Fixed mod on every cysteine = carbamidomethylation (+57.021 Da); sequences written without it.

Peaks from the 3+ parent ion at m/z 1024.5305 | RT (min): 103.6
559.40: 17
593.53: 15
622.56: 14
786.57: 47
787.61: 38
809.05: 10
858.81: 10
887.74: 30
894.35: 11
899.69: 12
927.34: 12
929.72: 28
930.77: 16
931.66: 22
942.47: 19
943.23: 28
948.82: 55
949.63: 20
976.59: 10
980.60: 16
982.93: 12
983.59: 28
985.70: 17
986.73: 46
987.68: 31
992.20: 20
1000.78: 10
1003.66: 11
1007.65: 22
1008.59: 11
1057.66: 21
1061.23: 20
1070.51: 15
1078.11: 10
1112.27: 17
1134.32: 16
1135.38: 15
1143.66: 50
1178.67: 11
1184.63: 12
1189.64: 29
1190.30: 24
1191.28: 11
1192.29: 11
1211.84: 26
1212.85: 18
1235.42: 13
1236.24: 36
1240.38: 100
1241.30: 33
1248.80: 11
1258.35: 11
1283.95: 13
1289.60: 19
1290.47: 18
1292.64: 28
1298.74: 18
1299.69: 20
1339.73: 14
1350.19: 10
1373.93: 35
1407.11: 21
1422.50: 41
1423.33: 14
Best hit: (fo)-TVPPAVTGVTFLSGGQSEEEASINLNAINK
How sure: fair
Peak labels: y5 = 559.40, b6 = 593.53, y7 = 786.57, y17++ = 887.74, y8 = 899.69, y9 = 986.73, y10 = 1057.66, y20++ = 1061.23, b23++ = 1143.66, y23++ = 1189.64, b12 = 1211.84, b12 M+1 = 1212.85, y24++ = 1240.38, b13 or y12-NH3 = 1298.74, y27++ = 1373.93, y28++ = 1422.50

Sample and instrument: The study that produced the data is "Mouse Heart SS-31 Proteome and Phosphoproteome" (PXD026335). Sample: Mus musculus. The sample: material: heart; extract: phosphopeptide enrichment (Fe-IMAC); method: LTQ Orbitrap Velos, CID ion trap MS/MS. The proteins were cleaved with trypsin. Dissociation method: CID. MS2 resolution: low (0.5 m/z tolerance).